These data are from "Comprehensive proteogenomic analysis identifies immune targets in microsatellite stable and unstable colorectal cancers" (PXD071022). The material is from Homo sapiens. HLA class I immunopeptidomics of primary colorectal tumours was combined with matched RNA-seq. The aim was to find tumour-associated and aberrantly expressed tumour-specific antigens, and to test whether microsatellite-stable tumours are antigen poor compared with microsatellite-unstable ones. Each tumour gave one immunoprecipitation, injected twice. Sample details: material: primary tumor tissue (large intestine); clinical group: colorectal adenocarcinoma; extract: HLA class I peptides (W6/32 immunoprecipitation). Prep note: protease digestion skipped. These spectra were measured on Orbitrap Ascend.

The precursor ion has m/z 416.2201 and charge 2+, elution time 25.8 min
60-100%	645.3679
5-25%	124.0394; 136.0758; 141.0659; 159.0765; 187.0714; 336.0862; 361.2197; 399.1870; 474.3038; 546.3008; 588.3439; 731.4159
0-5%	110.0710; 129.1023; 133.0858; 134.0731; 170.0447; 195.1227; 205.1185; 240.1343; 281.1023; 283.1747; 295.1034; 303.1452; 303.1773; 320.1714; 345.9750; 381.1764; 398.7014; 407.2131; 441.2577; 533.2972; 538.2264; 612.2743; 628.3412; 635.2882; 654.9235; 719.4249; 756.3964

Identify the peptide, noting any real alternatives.
GEGNIRSV
Estimated confidence: firm

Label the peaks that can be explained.
a2: 159.0765
b2: 187.0714
y2: 205.1185
y3: 361.2197
precursor-H2O^2+: 407.2131
internal GNIR: 441.2577
y4: 474.3038
y5: 588.3439
y6-NH3: 628.3412
y6: 645.3679
y7-H2O: 756.3964

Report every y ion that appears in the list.
y2, y3, y4, y5 and y6.

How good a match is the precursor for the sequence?
We calculate m/z 416.2196, so the error is +1.2 ppm.

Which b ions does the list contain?
b2.